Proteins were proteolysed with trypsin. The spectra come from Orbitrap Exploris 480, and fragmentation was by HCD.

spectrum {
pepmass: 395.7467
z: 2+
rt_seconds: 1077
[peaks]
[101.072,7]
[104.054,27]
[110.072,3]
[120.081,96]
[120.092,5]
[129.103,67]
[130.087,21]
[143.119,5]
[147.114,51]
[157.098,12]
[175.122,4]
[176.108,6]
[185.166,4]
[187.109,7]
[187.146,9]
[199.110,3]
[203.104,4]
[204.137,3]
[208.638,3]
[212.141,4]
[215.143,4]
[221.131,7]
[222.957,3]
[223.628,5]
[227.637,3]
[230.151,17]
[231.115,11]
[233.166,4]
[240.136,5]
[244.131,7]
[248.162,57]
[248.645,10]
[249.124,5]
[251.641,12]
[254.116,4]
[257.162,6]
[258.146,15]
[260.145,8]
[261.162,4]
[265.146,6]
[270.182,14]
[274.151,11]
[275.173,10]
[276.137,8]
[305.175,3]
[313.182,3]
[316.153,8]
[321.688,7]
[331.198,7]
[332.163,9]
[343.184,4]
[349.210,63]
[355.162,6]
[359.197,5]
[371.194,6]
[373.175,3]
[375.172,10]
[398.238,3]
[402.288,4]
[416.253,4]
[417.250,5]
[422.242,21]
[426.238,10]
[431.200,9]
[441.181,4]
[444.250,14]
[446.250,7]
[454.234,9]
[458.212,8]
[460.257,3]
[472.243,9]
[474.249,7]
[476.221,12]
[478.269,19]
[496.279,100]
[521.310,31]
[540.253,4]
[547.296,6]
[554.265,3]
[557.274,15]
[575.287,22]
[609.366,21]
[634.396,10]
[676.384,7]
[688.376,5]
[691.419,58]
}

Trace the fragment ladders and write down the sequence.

Precursor neutral mass is 789.479 Da (m/z 395.7467, charge state 2+).

We read the y series from the C-terminus, starting from water plus a proton (19.018):
y1 147.114: +128.096 = K
y2 275.173: +128.059 = Q
y3 422.242: +147.069 = F
y4 521.310: +99.068 = V
y5 634.396: +113.086 = L/I
y6 691.419: +57.023 = G
From the last y ion up to MH+: 99.07 = V

b ions read from the N-terminal end; the starting point is a proton (1.007):
b? 157.098: +156.091 = a gap, perhaps R, or G + V
b? 270.182: +113.084 = L/I

Result: VGIVFQK, 789.475 Da (calculated). The steps do not tell L from I, so the letters chosen there are not shown by the ladders.

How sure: 99%
Matched peaks: 120.08 [immonium F] | 129.10 [a(2)] | 691.42 [y(6)] | 147.11 [y(1)] | 521.31 [y(4)] | 422.24 [y(3)] | 130.09 [y(1)-NH3] | 258.15 [y(2)-NH3] | 270.18 [b(3)] | 157.10 [b(2)] | 634.40 [y(5)] | 275.17 [y(2)] | 101.07 [immonium Q] | 257.16 [y(2)-H2O] | 417.25 [int GIVF] | 261.16 [y(4)^2]